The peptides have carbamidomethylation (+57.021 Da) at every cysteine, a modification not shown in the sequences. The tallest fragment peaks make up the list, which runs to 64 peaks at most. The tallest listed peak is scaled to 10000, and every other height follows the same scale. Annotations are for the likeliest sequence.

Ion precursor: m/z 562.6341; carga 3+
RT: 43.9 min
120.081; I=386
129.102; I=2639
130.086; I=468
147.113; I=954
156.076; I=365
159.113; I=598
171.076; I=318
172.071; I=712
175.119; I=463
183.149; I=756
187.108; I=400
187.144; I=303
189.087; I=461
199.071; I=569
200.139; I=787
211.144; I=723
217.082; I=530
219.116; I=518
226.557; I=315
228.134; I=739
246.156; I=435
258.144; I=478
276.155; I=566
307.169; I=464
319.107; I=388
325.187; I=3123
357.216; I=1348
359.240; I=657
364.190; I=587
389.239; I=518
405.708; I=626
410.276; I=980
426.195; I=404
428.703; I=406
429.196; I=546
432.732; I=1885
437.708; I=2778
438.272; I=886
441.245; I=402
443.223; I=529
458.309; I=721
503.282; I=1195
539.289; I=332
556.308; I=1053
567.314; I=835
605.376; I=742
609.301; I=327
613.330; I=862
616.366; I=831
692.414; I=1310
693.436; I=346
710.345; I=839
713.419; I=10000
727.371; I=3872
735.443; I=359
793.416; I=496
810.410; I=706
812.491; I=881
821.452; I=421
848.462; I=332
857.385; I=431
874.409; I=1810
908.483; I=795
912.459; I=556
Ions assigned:
y1-H2O 129.102
y1-NH3 130.086
y1 147.113
internal GN 172.071
internal PL-CO 183.149
b2 200.139
internal PL 211.144
internal NI 228.134
y2-H2O 258.144
y2 276.155
b6(2+) 307.169
internal GNM[Oxidation] 319.107
internal PLN 325.187
y6(2+) 357.216
b7(2+) 364.190
y3 389.239
b4-NH3 426.195
b8-H2O(2+) 428.703
b8-NH3(2+) 429.196
b8(2+) 437.708
internal PLNI 438.272
b4 443.223
y4 503.282
b5 556.308
internal PLNIE 567.314
b6 613.330
y5 616.366
b7-NH3 710.345
y6 713.419
b7 727.371
b8-CH4SO 810.410
y7 812.491
b8-NH3 857.385
b8 874.409
Peptide candidates:
1. KAENIGNM[Oxidation]VPLNIEK [very strong, 99%]
Modified residues: oxidation on M8 | Chemical formula: C72H124N20O24S | Calculated monoisotopic mass: 1684.8818 Da | Precursor error: -0.8 ppm | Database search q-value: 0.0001 | From protein: ABC-type Fe3+-hydroxamate transport system, periplasmic component (Ferpe_0795, H9UBL8) | Residues: 78-92 | Species: Fervidobacterium pennivorans | Precursor neutral mass: 1684.880 Da | Residues whose order the peaks leave open: K1-A2, E3-N4
Probably co-isolated: ESSESFVIAR, 2+, precursor 562.78. Ions: y1 175.119, b2 217.082, y2 246.156, y3 359.240, y4 458.309, y5 605.376, y6 692.414, y7 821.452, y8 908.483

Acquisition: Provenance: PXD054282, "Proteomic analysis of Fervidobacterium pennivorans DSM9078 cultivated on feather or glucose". Derived from Fervidobacterium pennivorans DSM 9078. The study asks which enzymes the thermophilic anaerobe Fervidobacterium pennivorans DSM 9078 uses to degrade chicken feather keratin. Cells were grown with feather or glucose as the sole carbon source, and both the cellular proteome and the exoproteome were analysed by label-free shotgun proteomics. Sample details: strain: DSM 9078; genome: CP003260. The sample was digested using trypsin. The experiment used Orbitrap Exploris 480 as its mass spectrometer.